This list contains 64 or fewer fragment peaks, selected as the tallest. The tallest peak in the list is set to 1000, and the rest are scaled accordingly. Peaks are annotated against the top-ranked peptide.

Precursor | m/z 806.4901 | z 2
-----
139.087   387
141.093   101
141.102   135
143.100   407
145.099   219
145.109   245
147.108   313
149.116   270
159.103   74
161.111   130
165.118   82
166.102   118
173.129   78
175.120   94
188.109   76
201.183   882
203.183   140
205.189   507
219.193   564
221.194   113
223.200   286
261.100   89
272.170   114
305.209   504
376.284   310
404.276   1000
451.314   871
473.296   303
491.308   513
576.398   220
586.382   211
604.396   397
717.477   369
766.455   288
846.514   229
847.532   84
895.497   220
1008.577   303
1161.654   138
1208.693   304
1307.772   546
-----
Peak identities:
| m/z | ion |
|---|---|
| 451.314 | y1 +K(+304.21) |
| 766.455 | y4 +SLD |
| 895.497 | y5 +E |
| 1008.577 | y6 +L |
| 1208.693 | y8 +SI |
| 404.276 | b1 +(+304.21)-V |
| 491.308 | b2 +S |
| 604.396 | b3 +I |
| 717.477 | b4 +L |
| 846.514 | b5 +E |
| 1161.654 | b8 +SLD |
| 473.296 | b2-H2O |
| 586.382 | b3-H2O |
| 376.284 | a1 |
| 576.398 | a3 |
| 305.209 | intact tag |
Best candidate: (+304.21)-VSILESLDK(+304.21)
Confidence: almost certain, 99%
Theoretical neutral mass: 1610.9704 Da
Mass error: -3.0 ppm
Explained intensity: 51%
Bonds covered: 6 of 8
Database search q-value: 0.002
Precursor neutral mass: 1610.966 Da
Residues the ladder does not order: S6-D8

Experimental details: For digestion, trypsin was used. What were the spectra measured on? Q Exactive.